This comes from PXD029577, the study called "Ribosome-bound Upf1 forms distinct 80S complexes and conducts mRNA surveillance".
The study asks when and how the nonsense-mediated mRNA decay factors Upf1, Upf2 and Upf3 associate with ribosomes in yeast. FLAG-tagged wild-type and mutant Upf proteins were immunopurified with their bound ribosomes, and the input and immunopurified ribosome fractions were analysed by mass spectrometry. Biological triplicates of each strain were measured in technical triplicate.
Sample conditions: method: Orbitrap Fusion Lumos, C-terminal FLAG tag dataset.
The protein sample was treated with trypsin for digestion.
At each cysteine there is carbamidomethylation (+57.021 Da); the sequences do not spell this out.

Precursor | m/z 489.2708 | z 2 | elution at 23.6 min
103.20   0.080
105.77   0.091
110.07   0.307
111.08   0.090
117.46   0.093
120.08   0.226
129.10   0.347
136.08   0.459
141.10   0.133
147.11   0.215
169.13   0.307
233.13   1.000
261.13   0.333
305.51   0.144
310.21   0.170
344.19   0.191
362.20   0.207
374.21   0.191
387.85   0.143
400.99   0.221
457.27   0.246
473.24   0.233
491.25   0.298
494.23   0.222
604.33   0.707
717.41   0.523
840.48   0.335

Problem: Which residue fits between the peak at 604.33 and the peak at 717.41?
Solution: The match is leucine or isoleucine (L/I): gap 113.08, residue mass 113.08.

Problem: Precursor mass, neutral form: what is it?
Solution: It is 976.527 Da, since (m/z − 1.00728) × 2 gives that value.

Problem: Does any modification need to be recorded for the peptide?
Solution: Yes. Modification entry: oxidation on M1.

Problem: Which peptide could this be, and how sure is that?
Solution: M(+15.99)LIIEQSK, secure

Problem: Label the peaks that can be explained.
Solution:
129.10 → y1-H2O
147.11 → y1
233.13 → a2
261.13 → b2
310.21 → b3-CH4SO
344.19 → y3-H2O
362.20 → y3
374.21 → b3
457.27 → prec-CH4SO^2+
473.24 → y4-H2O
491.25 → y4
604.33 → y5
717.41 → y6

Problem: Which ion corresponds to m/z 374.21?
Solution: The peak at m/z 374.21 belongs to b3, i.e. the first 3 residues (MLI), charge 1+.

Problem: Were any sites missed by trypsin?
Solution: No missed cleavages.

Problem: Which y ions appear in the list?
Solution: y1, y3, y4, y5 and y6.

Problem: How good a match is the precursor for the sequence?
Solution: Computed m/z 489.2704, giving +0.7 ppm error.